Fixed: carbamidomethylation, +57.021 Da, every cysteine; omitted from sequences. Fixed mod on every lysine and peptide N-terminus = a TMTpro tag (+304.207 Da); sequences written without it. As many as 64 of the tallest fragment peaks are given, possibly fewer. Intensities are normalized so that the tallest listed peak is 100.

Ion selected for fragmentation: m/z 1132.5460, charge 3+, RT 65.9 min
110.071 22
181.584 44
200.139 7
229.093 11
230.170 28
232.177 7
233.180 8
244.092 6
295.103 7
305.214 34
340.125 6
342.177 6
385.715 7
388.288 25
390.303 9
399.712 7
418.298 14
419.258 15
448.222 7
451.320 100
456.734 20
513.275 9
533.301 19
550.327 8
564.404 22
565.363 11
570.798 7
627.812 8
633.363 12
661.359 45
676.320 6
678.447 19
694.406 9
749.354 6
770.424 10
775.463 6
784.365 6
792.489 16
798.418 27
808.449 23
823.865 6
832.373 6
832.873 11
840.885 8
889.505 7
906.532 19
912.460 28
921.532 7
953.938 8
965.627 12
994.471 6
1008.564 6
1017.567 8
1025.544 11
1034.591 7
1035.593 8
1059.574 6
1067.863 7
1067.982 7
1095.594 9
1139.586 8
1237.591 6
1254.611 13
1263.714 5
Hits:
  NNQHNLNDNES[Phospho]NLENNIQNNNIK (0.99)
Modified residues: phosphorylation on S11
Molecular formula: C123[13C]14H222N41[15N]4O53P
Monoisotopic mass: 3394.6148 Da
Precursor error: +0.4 ppm
Explained intensity: 63%
Cleavages seen: 15 of 22
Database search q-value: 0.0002
From protein: SCD domain-containing protein (PF3D7_1456500, Q8IKR4)
Taxon: Plasmodium falciparum
Observed mass: 3394.616 Da
Order not fixed by the main ion series: N9-E10, S11-I17
Ion assignments:
110.071 22 imm. H
181.584 44 none
200.139 7 none
229.093 11 int. NN
230.170 28 none
232.177 7 none
233.180 8 none
244.092 6 int. NE
295.103 7 none
305.214 34 whole tag
340.125 6 none
342.177 6 int. NLN
385.715 7 none
388.288 25 none
390.303 9 none
399.712 7 b4²⁺
418.298 14 none
419.258 15 b1
448.222 7 b5-NH3²⁺
451.320 100 y1
456.734 20 b5²⁺
513.275 9 b6²⁺
533.301 19 b2
550.327 8 none
564.404 22 y2
565.363 11 none
570.798 7 none
627.812 8 b8²⁺
633.363 12 a3
661.359 45 b3
676.320 6 b9-NH3²⁺
678.447 19 y3
694.406 9 none
749.354 6 b10²⁺
770.424 10 a4
775.463 6 y4-NH3
784.365 6 none
792.489 16 y4
798.418 27 b4
808.449 23 none
823.865 6 none
832.373 6 none
832.873 11 none
840.885 8 b12-H3PO4²⁺
889.505 7 y5-NH3
906.532 19 y5
912.460 28 b5
921.532 7 none
953.938 8 none
965.627 12 none
994.471 6 none
1008.564 6 none
1017.567 8 y6-NH3
1025.544 11 b6
1034.591 7 y6
1035.593 8 y6 13C
1059.574 6 none
1067.863 7 none
1067.982 7 none
1095.594 9 none
1139.586 8 b7
1237.591 6 b8-NH3
1254.611 13 b8
1263.714 5 none

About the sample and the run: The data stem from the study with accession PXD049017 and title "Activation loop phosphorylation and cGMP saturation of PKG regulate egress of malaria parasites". Taxon: Plasmodium falciparum 3D7. Sample conditions: strain: 3D7; material: schizonts; treatment: compound 2 for 2 h then washout for 15 min; extract: phosphopeptides (SMOAC TiO2 and Fe-NTA), high pH reversed-phase fraction; tmt mix: PKG-GFP control, pkg T695A and pkg T695E lines (rapamycin treated), 3 biological x 2 technical replicates; fraction: 4. The digesting enzyme was trypsin. The instrument was Orbitrap Eclipse, and the fragmentation method was HCD.